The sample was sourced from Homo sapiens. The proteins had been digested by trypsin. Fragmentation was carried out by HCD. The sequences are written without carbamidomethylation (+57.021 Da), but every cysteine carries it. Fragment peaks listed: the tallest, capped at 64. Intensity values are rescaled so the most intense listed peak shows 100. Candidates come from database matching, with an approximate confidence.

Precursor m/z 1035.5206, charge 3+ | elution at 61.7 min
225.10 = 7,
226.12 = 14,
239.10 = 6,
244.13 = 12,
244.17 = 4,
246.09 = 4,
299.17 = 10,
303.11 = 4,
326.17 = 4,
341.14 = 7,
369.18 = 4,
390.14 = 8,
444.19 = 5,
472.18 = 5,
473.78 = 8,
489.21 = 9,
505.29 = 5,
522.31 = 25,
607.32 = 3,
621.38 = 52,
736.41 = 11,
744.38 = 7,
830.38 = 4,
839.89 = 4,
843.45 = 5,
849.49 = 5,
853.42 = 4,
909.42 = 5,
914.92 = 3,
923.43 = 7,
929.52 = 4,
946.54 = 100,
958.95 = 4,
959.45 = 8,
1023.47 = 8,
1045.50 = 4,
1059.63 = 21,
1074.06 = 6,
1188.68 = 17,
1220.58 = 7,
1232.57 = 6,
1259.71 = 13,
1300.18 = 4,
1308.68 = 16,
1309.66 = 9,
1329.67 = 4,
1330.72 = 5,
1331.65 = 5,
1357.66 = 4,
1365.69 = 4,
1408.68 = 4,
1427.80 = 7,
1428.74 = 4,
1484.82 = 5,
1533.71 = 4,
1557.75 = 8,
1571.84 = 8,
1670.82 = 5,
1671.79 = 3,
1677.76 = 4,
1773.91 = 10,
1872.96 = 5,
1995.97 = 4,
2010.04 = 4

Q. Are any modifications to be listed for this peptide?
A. No, nothing to report.

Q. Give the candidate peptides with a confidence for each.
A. VSGMNPSSVVHHVSDSGPAAELPLDVPHIR
Conf.: very strong

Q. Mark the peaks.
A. 226.12 [b3-H2O]; 244.13 [b3]; 246.09 [internal-MN]; 303.11 [internal-GMN]; 326.17 [internal-PLD]; 369.18 [internal-PAAE]; 390.14 [internal-SGMN]; 472.18 [b5-NH3]; 473.78 [y8^2+]; 489.21 [b5]; 505.29 [y4-NH3]; 522.31 [y4]; 607.32 [internal-PSSVVH]; 621.38 [y5]; 736.41 [y6]; 830.38 [b17-H2O^2+]; 849.49 [y7]; 914.92 [b19-NH3^2+]; 923.43 [b19^2+]; 929.52 [y8-NH3]; 946.54 [y8]; 958.95 [b20^2+]; 959.45 [b20^2+ M+1]; 1023.47 [b21^2+]; 1059.63 [y9]; 1074.06 [y20^2+]; 1188.68 [y10]; 1232.57 [b12]; 1259.71 [y11]; 1300.18 [y25-NH3^2+]; 1308.68 [y25^2+]; 1330.72 [y12]; 1331.65 [b13]; 1365.69 [y26^2+]; 1427.80 [y13]; 1484.82 [y14]; 1533.71 [b15]; 1571.84 [y15]; 1677.76 [b17]; 1773.91 [y17]; 1872.96 [y18]; 2010.04 [y19]

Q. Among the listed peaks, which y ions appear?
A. y4, y5, y6, y7, y8, y9, y10, y11, y12, y13, y14, y15, y17, y18, y19, y20, y25 and y26.

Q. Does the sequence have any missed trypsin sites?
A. No site was missed.

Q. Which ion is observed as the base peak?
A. The signal at m/z 946.54 corresponds to y8, namely the last 8 residues (PLDVPHIR), charge 1+.

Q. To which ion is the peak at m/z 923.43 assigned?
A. m/z 923.43, ion b19^2+, the first 19 residues (VSGMNPSSVVHHVSDSGPA), charge 2+.